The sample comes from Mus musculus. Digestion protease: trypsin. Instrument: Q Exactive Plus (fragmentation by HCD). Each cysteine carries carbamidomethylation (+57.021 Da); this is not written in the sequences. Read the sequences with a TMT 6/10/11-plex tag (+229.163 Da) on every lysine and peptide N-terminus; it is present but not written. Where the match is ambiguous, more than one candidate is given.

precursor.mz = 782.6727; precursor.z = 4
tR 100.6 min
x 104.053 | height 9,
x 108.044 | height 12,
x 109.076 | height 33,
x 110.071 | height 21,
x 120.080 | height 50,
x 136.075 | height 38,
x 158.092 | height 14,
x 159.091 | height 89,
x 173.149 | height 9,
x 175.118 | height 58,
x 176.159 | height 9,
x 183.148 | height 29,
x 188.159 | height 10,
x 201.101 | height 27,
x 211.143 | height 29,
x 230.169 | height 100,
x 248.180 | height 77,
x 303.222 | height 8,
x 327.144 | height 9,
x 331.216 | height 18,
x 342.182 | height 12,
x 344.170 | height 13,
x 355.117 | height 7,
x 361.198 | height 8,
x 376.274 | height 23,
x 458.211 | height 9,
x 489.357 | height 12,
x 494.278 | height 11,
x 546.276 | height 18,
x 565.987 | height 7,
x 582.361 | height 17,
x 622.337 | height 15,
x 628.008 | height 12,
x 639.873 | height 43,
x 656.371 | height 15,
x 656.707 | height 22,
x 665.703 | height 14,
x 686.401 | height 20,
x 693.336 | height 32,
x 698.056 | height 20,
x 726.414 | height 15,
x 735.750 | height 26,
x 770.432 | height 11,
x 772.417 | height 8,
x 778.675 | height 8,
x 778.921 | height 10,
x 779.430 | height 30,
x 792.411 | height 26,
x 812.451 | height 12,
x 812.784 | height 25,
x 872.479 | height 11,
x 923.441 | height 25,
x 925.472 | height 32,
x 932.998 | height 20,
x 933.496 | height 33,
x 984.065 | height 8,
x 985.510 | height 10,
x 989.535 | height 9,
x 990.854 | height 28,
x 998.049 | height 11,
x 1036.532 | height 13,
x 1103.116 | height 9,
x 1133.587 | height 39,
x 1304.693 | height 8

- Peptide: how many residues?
  22 residues.

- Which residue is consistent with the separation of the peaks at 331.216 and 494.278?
  The distance between the peaks is 163.062, which fits the residue mass of tyrosine (Y), 163.063.

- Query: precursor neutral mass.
  3126.662 Da, where the mass equals 4 times (m/z − 1.00728).

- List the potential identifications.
  TYQAIKDFNREGLPLMVFANWR - 99%

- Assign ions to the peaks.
  * 104.053 = immonium M
* 120.080 = immonium F
* 136.075 = immonium Y
* 158.092 = y1-NH3
* 159.091 = immonium W
* 175.118 = y1
* 183.148 = internal-LP-CO
* 211.143 = internal-LP
* 230.169 = intact tag
* 303.222 = a1
* 331.216 = b1
* 342.182 = internal-PLM
* 344.170 = y2-NH3
* 361.198 = y2
* 458.211 = y3-NH3
* 494.278 = b2
* 546.276 = y4
* 565.987 = b10^3
* 582.361 = b6^2
* 622.337 = b3
* 628.008 = b12^3
* 639.873 = b7^2
* 665.703 = b13^3
* 698.056 = b14^3
* 735.750 = b15^3
* 770.432 = b9^2
* 779.430 = b16^3
* 792.411 = y6
* 812.451 = b17^3
* 812.784 = b17^3 13C
* 925.472 = y15^2
* 932.998 = b12-NH3^2
* 933.496 = b12-NH3^2 13C
* 989.535 = b13-NH3^2
* 998.049 = b13^2
* 1036.532 = y8
* 1103.116 = b15^2
* 1133.587 = y9

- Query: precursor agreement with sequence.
  With a calculated m/z of 782.6783, the error comes to -7.2 ppm.

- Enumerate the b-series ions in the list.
  b1, b2, b3, b6, b7, b9, b10, b12, b13, b14, b15, b16 and b17.

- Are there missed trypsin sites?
  2, on the C-terminal side of K6 and R10.